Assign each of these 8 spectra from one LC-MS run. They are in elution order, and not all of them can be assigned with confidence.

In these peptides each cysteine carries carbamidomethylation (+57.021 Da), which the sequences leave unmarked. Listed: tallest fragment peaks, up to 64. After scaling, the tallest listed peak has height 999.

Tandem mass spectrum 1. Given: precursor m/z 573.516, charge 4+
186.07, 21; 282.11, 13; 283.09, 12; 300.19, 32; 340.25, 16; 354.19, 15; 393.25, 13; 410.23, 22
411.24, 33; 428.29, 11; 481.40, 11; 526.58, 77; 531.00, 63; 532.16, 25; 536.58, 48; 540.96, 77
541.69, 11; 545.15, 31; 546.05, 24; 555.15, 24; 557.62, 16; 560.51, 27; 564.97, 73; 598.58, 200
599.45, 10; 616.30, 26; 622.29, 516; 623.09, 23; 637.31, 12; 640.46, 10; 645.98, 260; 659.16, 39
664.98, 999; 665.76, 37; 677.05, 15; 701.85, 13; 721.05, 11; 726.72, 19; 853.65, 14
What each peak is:
- 598.58: y16^3+
- 622.29: y17^3+ +A
- 645.98: y18^3+ +A
- 664.98: y19^3+ +G
- 300.19: b4
- 410.23: b6-H2O
- 411.24: b6-NH3
Match: GGGQGAASPQQHQQHGQQGGYGR, 90%

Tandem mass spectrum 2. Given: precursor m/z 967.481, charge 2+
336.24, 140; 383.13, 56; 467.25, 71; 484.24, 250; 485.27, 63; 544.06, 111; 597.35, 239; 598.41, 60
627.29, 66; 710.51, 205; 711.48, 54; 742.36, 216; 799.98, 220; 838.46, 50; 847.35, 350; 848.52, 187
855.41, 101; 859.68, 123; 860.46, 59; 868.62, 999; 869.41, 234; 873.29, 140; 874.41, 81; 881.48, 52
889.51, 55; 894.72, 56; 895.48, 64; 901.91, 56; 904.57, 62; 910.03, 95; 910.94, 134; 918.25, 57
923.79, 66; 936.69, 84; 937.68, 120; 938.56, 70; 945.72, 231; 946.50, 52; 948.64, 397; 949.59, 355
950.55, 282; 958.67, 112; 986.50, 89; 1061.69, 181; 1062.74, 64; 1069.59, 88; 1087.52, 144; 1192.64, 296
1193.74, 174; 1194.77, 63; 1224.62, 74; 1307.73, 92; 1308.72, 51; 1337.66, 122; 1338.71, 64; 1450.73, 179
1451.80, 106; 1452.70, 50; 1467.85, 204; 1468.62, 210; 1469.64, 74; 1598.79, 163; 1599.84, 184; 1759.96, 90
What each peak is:
- 383.13: y3 +AHR
- 484.24: y4 +T
- 597.35: y5 +I
- 710.51: y6 +L
- 847.35: y7 +H
- 948.64: y8 +T
- 1061.69: y9 +L
- 1192.64: y10 +M
- 1307.73: y11 +D
- 1467.85: y12 +C
- 1598.79: y13 +M
- 799.98: y13^2+
- 868.62: y14^2+ +H
- 918.25: y15^2+ +V
- 336.24: b3 +VVH
- 627.29: b5 +MC
- 742.36: b6 +D
- 873.29: b7 +M
- 986.50: b8 +L
- 1087.52: b9 +T
- 1224.62: b10 +H
- 1337.66: b11 +L
- 1450.73: b12 +I
- 1759.96: b15 +TAH
- 859.68: y14-H2O^2+
- 855.41: b7-H2O
- 1069.59: b9-H2O
- 958.67: prec-H2O^2+
- 485.27: y4 M+1
- 598.41: y5 M+1
- 711.48: y6 M+1
- 848.52: y7 M+1
- 874.41: b7 M+1
- 1062.74: y9 M+1
- 1193.74: y10 M+1
- 1308.72: y11 M+1
- 1338.71: b11 M+1
- 1451.80: b12 M+1
- 1599.84: y13 M+1
Match: VVHMCDMLTHLITAHR, 99%

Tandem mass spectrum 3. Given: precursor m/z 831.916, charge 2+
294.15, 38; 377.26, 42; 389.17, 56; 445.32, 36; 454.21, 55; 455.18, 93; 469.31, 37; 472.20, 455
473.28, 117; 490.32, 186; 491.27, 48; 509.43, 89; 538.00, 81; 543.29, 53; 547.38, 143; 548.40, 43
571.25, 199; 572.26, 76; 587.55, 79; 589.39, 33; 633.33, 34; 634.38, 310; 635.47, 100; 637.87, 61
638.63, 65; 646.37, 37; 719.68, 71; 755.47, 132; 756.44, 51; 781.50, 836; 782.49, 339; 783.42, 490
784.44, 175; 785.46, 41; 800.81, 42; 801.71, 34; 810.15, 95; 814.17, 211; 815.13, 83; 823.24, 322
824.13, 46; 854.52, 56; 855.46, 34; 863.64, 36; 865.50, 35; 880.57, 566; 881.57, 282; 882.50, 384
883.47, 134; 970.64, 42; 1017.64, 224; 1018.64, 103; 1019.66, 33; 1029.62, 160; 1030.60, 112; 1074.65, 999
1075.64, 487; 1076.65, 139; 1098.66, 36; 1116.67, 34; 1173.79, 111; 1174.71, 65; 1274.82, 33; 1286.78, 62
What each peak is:
- 377.26: y3 +TTR
- 547.38: y5 +GL
- 634.38: y6 +S
- 781.50: y7 +F
- 880.57: y8 +V
- 1017.64: y9 +H
- 509.43: y9^2+
- 1074.65: y10 +G
- 538.00: y10^2+
- 1173.79: y11 +V
- 1274.82: y12 +T
- 637.87: y12^2+
- 719.68: y13^2+ +Y
- 389.17: b3 +[-17.0265]-QNY
- 589.39: b5 +TV
- 646.37: b6 +G
- 783.42: b7 +H
- 882.50: b8 +V
- 1029.62: b9 +F
- 1116.67: b10 +S
- 1286.78: b12 +GL
- 472.20: b4-H2O
- 571.25: b5-H2O
- 865.50: b8-NH3
- 1098.66: b10-H2O
- 755.47: a7
- 854.52: a8
- 490.32: b4 or y4
- 823.24: prec-H2O^2+
- 548.40: y5 M+1
- 635.47: y6 M+1
- 782.49: y7 M+1
- 784.44: b7 M+1
- 881.57: y8 M+1
- 883.47: b8 M+1
- 1018.64: y9 M+1
- 1030.60: b9 M+1
- 1075.64: y10 M+1
- 1174.71: y11 M+1
Match: [-17.0265]-QNYTVGHVFSGLTTR, 99%

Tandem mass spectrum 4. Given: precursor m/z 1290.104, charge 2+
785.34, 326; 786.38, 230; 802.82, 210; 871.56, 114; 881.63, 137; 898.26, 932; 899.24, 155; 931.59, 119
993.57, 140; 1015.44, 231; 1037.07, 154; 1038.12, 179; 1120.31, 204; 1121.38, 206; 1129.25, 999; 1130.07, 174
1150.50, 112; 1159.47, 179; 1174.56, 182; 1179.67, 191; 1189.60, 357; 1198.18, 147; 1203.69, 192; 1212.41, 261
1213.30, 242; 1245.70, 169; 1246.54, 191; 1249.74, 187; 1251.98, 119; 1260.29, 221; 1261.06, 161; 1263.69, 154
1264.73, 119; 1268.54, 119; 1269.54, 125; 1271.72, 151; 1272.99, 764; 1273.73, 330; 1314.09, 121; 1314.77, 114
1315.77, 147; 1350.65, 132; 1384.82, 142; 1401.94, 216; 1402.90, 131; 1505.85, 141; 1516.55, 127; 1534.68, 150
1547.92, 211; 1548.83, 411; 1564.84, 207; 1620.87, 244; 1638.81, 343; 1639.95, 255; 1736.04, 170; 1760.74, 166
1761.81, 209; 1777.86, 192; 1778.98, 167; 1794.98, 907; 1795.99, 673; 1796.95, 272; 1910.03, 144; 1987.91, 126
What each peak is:
- 1273.73: y10
- 1564.84: y13 +YAG
- 1794.98: y15 +MV
- 898.26: y15^2+
- 1910.03: y16 +D
- 1037.07: y17^2+ +Y
- 1129.25: y19^2+ +PS
- 785.34: b7
- 1015.44: b9 +MV
- 1534.68: b14
- 1760.74: b16 +PE
- 931.59: y7-NH3
- 1150.50: a10
- 1761.81: b16 M+1
- 1795.99: y15 M+1
Match: GQHPSYDMVYAGPMPEIFPMRR, 90%

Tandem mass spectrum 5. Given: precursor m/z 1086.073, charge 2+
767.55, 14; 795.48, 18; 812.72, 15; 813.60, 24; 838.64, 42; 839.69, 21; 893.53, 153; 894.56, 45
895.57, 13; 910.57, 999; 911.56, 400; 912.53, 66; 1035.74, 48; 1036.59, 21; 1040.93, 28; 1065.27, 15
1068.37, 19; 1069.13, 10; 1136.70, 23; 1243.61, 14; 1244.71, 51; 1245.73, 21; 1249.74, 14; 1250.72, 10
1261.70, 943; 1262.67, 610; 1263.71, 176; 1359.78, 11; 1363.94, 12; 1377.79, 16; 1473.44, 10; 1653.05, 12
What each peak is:
- 1035.74: y9
- 1261.70: y11 +PE
- 910.57: b9
- 1136.70: b11 +PE
- 1249.74: b12 +L
- 1244.71: y11-NH3
- 893.53: b9-NH3
- 894.56: b9-NH3 M+1
- 911.56: b9 M+1
- 1036.59: y9 M+1
- 1245.73: y11-NH3 M+1
- 1250.72: b12 M+1
- 1262.67: y11 M+1
Match: RLLQGGAVDPELLAAFNCAR, 90%

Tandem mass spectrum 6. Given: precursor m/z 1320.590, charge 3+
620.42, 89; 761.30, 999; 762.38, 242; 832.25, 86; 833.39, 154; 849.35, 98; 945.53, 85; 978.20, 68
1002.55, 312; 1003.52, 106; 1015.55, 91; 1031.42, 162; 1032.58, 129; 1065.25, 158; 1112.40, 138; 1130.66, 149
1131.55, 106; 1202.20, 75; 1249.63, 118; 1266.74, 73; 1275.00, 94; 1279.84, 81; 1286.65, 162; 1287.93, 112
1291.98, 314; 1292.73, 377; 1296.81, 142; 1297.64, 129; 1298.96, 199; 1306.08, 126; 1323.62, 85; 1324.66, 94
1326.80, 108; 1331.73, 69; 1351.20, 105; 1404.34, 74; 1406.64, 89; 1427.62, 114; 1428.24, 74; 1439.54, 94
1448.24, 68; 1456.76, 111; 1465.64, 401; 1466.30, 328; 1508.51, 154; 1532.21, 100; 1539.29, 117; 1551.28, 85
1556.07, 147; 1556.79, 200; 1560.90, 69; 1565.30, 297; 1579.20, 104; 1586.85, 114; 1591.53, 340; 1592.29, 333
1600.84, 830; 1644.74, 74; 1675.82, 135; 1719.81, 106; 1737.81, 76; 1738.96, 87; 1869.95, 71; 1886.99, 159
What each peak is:
- 761.30: y8
- 832.25: y9 +A
- 945.53: y10 +L
- 1002.55: y11 +G
- 1130.66: y12 +Q
- 1275.00: y25^2+
- 1323.62: y26^2+ +P
- 1465.64: y28^2+ +PW
- 1031.42: b9
- 1737.81: b16
- 1719.81: b16-H2O
- 1406.64: b25-H2O^2+
- 1286.65: a11
- 1112.40: y12-H2O or y21^2+
- 1508.51: b27^2+ or b13
- 1591.53: b29-H2O^2+ or b29-NH3^2+
- 762.38: y8 M+1
- 1003.52: y11 M+1
- 1032.58: b9 M+1
- 1131.55: y12 M+1
- 1738.96: b16 M+1
Match: FHDLVSNSMPWPPGTAPVSCEEMM[+15.9949]LQGLAPGTCGGGR, 45%; else FHDLVSNSMPWPPGTAPVSCEEM[+15.9949]MLQGLAPGTCGGGR, 45%

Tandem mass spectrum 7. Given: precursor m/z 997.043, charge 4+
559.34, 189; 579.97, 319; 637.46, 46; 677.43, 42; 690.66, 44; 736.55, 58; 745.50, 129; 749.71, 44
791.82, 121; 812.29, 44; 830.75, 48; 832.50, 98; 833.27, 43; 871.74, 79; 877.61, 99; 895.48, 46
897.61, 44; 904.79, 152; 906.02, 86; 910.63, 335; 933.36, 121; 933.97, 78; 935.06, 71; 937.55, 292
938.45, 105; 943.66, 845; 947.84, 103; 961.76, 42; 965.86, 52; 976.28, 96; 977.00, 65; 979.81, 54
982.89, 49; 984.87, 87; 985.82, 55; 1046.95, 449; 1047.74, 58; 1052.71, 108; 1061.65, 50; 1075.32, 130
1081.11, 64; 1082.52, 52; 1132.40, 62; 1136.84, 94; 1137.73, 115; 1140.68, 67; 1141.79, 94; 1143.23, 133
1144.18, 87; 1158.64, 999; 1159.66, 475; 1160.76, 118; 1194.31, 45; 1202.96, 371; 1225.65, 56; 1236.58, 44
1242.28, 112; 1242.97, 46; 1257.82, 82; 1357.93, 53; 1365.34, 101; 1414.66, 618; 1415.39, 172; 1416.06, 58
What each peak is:
- 559.34: y5
- 745.50: y6 +W
- 832.50: y7 +S
- 1061.65: y10 +GAT
- 1158.64: y11 +P
- 579.97: y11^2+
- 1257.82: y12 +V
- 947.84: y18^2+
- 1046.95: b18^2+
- 1202.96: b21^2+ +PNT
- 910.63: b24^3+ +PQV
- 1414.66: b25^2+ +V
- 943.66: b25^3+
- 1140.68: y11-H2O
- 933.36: y8 or b16^2+
- 1143.23: b20-H2O^2+ or b31^3+
- 1242.28: b22-H2O^2+ or b34^3+
- 1159.66: y11 M+1
Match: LRIEPTAKPELLQFIDNLPNTPQVVPGATSWPTVSR, 90%

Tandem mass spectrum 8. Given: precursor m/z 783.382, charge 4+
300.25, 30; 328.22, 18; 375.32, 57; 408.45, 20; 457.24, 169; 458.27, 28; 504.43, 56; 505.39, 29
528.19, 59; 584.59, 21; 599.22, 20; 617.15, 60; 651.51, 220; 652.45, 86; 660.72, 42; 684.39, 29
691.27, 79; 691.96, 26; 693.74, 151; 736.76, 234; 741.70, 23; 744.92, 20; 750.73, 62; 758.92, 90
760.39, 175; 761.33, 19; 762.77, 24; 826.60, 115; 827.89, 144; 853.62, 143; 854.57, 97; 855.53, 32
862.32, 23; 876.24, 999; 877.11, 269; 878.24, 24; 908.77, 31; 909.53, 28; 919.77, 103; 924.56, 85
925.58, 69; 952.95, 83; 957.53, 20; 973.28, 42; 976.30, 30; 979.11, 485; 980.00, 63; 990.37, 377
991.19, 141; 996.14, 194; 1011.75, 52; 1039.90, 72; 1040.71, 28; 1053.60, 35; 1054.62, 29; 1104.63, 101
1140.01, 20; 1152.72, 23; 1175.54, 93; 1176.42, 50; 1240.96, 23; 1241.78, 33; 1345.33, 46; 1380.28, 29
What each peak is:
- 375.32: y3 +VEK
- 504.43: y4 +E
- 651.51: y5 +F
- 853.62: y7 +AM
- 924.56: y8 +A
- 1053.60: y9 +E
- 1152.72: y10 +V
- 762.77: b13^2+
- 826.60: b14^2+ +Q
- 876.24: b15^2+ +V
- 990.37: b17^2+ +PM
- 1039.90: b18^2+ +V
- 693.74: b18^3+
- 736.76: b19^3+ +E
- 760.39: b20^3+ +A
- 1175.54: b21^2+ +A
- 1240.96: b22^2+ +M
- 827.89: b22^3+
- 919.77: b24^3+ +FE
- 952.95: b25^3+ +V
- 652.45: y5 M+1
- 854.57: y7 M+1
- 1054.62: y9 M+1
Match: TGIHYSDVLDHWVQVPMVEAAMFEVEK, 99%

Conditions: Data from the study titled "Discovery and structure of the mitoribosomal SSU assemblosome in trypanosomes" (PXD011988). Sample organism: Trypanosoma brucei brucei TREU927. Recorded for this sample: strain: TREU927; material: affinity-purified mitoribosomal small subunit assembly intermediate. Proteolytic enzyme: trypsin. The data come from LTQ Orbitrap Elite. MS2 resolution: low (0.5 m/z tolerance).